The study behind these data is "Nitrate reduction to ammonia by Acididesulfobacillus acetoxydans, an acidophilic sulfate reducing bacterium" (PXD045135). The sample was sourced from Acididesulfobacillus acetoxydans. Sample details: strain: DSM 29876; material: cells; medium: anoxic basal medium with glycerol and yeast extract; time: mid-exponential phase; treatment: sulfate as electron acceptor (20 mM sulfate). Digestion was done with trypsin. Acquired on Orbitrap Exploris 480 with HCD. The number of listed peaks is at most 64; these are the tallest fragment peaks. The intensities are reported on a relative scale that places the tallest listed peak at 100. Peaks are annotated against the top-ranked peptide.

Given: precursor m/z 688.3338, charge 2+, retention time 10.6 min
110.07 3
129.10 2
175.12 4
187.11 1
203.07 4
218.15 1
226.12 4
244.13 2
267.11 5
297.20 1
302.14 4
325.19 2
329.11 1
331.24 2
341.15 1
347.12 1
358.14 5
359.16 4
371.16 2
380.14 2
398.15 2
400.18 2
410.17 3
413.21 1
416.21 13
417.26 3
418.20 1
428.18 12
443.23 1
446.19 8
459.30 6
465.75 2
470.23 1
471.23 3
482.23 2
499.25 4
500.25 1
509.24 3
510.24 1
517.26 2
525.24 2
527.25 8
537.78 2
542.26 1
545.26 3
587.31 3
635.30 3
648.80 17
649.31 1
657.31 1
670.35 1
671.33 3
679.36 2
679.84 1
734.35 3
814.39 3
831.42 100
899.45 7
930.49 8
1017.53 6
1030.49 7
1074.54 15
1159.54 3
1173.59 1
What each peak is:
mz,ion
1074.54,y8
302.14,b3 +VDS
517.26,b5 +KS
129.10,y1-H2O
413.21,b4-NH3
499.25,b5-H2O
187.11,a2
Sequence: VDSKSYSEWFK
How sure: 60%
Precursor neutral mass: 1374.653 Da